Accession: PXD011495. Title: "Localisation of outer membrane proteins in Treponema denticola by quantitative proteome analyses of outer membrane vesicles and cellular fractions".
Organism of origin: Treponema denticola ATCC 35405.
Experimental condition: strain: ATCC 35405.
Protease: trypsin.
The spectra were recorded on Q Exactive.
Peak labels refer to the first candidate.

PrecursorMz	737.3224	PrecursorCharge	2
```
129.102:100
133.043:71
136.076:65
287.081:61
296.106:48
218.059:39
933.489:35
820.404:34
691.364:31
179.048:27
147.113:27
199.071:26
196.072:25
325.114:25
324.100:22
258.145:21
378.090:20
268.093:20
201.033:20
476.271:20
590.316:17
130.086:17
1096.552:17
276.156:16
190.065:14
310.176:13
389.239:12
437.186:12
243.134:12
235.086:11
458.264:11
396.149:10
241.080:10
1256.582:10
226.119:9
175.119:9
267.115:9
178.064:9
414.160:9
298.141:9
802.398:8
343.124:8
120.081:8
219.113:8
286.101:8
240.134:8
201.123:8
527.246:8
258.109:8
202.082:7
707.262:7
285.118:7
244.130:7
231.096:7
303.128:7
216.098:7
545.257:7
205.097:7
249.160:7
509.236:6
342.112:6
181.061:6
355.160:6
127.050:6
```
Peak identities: {"147.113": "y1", "276.156": "y2", "389.239": "y3", "476.271": "y4", "590.316": "y5", "691.364": "y6", "820.404": "y7", "933.489": "y8", "1096.552": "y9", "1256.582": "y10", "218.059": "b2", "378.090": "b3", "129.102": "y1-H2O", "130.086": "y1-NH3", "258.145": "y2-H2O", "458.264": "y4-H2O", "802.398": "y7-H2O", "190.065": "a2", "285.118": "internal TNS-H2O", "303.128": "internal TNS", "437.186": "internal C(cam)YL", "133.043": "imm(C(cam))", "136.076": "imm(Y)"}
Candidate peptides:
1) GC(cam)C(cam)YLETNSLEK (0.99)
Modified residues: carbamidomethylation on C2 and carbamidomethylation on C3
Chemical formula: C60H96N16O23S2
Theoretical neutral mass: 1472.6276 Da
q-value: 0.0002
Protein's organism: Treponema denticola
Precursor neutral mass: 1472.630 Da
Residues the ladder does not order: G1-C2